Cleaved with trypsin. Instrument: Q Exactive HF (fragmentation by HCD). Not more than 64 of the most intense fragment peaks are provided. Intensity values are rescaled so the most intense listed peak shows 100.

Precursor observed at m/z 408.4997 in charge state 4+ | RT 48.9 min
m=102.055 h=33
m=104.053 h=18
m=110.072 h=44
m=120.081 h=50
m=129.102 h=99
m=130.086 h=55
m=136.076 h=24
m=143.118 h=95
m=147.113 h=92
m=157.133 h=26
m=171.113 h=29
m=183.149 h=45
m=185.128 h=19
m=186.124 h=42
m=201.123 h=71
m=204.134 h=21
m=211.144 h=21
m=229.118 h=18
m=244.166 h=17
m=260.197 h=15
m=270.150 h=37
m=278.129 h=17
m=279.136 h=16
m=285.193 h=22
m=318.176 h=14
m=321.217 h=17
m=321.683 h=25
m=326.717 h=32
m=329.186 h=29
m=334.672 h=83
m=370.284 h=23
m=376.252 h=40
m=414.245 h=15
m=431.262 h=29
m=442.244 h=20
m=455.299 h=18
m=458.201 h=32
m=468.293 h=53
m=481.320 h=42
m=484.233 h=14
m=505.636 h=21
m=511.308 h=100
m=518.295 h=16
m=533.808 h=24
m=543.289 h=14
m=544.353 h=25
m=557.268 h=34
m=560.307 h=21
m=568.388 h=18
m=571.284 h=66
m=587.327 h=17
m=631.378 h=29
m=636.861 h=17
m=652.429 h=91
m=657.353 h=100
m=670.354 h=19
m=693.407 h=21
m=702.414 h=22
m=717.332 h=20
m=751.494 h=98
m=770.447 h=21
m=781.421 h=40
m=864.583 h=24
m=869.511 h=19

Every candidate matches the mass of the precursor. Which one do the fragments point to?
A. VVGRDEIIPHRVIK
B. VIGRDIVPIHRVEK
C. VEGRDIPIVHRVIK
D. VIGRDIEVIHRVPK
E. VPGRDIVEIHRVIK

C, peptide VEGRDIPIVHRVIK.

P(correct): 0.99
Fragment annotation:
y13(3+): 511.308
y1-H2O: 129.102
y6: 751.494
y1: 147.113
y5: 652.429
a2: 201.123
y1-NH3: 130.086
y12(3+): 468.293
imm(H): 110.072
y8(2+): 481.320
y6(2+): 376.252
b5: 557.268
imm(E): 102.055
y5(2+): 326.717
internal-EGRD: 458.201
y7: 864.583
b4: 442.244
b6: 670.354
b2: 229.118
y8(3+): 321.217
b11(2+): 636.861
b5(2+): 279.136
a4: 414.245
y2: 260.197
Further peaks fit a co-eluting peptide: AVGKVIPELNGK (3+), giving b2 171.113, y2 204.134, y3 318.176, y4 431.262, b5 455.299, y5 560.307, y6 657.353, y7 770.447, y8 869.511